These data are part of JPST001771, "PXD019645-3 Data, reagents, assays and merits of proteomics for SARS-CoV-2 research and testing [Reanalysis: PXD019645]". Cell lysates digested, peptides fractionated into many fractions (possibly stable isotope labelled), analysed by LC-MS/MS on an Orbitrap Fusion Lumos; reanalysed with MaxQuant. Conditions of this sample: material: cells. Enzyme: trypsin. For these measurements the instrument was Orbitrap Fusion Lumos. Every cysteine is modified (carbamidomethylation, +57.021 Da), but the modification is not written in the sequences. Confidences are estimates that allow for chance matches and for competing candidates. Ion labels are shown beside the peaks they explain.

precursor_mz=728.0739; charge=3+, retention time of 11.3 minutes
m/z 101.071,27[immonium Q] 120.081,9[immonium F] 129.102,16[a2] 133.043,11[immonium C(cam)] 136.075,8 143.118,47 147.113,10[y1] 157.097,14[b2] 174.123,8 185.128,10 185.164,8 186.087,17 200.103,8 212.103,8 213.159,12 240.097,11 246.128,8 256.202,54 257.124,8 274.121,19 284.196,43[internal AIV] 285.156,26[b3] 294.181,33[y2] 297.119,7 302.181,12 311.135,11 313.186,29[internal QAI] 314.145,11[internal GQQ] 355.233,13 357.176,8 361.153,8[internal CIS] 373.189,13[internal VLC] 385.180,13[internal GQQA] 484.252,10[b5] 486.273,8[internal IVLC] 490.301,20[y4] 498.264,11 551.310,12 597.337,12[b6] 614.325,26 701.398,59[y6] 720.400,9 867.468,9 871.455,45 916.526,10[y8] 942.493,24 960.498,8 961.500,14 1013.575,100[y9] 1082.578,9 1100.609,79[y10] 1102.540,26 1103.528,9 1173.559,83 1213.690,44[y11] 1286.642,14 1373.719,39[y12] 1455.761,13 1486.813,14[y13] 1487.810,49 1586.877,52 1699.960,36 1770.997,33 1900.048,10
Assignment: VGQQAIVLCISPSKPNPVFK
Match confidence: high
Chemical formula: C99H164N26O27S
Error: +0.9 ppm
Share of listed intensity explained: 46%
Observed mass: 2181.200 Da